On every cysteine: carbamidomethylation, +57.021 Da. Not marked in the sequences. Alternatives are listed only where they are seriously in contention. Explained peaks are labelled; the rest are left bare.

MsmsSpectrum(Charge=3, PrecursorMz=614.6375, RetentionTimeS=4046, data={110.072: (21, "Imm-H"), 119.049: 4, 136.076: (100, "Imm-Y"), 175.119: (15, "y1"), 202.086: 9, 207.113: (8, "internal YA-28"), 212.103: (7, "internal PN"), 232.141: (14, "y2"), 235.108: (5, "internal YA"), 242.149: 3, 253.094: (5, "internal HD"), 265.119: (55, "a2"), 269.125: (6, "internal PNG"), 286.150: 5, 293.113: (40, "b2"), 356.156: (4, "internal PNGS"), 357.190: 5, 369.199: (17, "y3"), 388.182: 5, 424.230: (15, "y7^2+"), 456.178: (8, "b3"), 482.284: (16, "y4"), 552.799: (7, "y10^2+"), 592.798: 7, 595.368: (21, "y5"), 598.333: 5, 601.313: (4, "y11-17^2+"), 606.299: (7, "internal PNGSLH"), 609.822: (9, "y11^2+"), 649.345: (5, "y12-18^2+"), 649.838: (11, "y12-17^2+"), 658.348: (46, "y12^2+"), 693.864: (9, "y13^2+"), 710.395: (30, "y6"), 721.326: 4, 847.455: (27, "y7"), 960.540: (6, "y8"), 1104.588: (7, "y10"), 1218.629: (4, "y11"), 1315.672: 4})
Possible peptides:
1. YEYAPNGSLHDILHGR (confident)
Chemical formula: C82H120N24O25 | Calculated monoisotopic mass: 1840.8856 Da | Precursor error: +2.7 ppm | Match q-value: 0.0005 | Protein's organism: Arabidopsis thaliana | Precursor neutral mass: 1840.891 Da | Residues the ladder does not order: Y1-E2, G7-S8

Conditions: Organism: Arabidopsis thaliana. IP pull-down proteins on beads denatured in GdmCl, filter-aided trypsin digestion (10 kDa), C18 stage-tip desalting; nanoLC C18 90 min gradient on Q Exactive HF-X, positive DDA top-20 HCD. Experimental condition: material: immunoprecipitated protein; extract: immunoprecipitation, tryptic digest. Peptides were produced with trypsin as the protease. Peptide fragmentation: HCD.